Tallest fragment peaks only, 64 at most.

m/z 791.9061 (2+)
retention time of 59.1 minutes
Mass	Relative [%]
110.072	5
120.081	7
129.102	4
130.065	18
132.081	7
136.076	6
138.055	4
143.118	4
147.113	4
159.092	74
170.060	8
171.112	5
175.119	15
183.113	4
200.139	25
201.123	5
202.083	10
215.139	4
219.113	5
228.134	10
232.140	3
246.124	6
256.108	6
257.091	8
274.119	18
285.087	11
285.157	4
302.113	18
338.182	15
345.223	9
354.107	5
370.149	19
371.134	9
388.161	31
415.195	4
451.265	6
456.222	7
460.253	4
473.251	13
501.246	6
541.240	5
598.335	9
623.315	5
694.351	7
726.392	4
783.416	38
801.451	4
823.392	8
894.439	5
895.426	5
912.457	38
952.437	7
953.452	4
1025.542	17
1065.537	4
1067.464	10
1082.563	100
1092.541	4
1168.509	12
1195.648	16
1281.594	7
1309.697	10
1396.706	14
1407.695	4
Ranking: unknown

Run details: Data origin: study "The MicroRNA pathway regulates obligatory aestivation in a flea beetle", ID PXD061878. The origin of the sample is Psylliodes chrysocephalus. Proteolysis: trypsin. Peptides were fragmented with HCD and the spectra were recorded on Q Exactive.